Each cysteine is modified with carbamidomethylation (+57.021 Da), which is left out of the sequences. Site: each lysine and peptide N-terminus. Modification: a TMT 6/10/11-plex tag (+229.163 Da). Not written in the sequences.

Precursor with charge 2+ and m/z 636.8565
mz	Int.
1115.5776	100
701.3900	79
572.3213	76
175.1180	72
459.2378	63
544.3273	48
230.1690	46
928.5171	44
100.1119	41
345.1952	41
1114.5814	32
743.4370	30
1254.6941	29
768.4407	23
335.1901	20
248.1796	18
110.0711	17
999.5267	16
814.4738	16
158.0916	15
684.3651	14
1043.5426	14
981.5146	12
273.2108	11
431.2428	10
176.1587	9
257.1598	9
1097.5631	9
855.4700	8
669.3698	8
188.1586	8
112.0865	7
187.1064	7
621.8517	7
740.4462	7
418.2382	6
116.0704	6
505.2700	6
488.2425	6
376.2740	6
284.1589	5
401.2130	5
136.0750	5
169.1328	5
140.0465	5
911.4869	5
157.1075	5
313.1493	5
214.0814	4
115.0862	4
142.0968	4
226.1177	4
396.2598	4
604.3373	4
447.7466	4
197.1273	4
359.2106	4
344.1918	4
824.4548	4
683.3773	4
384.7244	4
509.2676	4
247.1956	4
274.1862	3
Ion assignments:
ion	m/z
immonium R-NH3	112.0865
y1-H2O	157.1075
y1-NH3	158.0916
int. PV-CO	169.1328
y1	175.1180
int. VS	187.1064
int. PV	197.1273
cleaved tag	230.1690
y2-NH3	257.1598
y2	274.1862
int. PVS	284.1589
y3-NH3	344.1918
b1	345.1952
y4-NH3	401.2130
y4	418.2382
a2	431.2428
b2	459.2378
y5-NH3	488.2425
y5	505.2700
a3	544.3273
b3	572.3213
y6	604.3373
b4	669.3698
y7-H2O	683.3773
y7-NH3	684.3651
y7	701.3900
a5	740.4462
b5	768.4407
y8	814.4738
b6	855.4700
y9-NH3	911.4869
y9	928.5171
b8-H2O	981.5146
b8	999.5267
Best match: DNIPVSGSVR
Chance of being right: 99%
Modified residues: only the fixed ones | Calculated mass: 1271.7037 Da | Precursor mass error: -4.1 ppm | Intensity explained: 62% | Protein match: polyribonucleotide nucleotidyltransferase (NEMVEDRAFT_v1g30443, A7RP27) | Location: 553-562 | Protein's organism: Nematostella vectensis

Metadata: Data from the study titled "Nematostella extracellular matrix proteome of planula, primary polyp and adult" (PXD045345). Sample origin: Nematostella vectensis. Sample conditions: material: decellularized mesoglea (extracellular matrix). Protease used: trypsin. Instrument for these spectra: Q Exactive.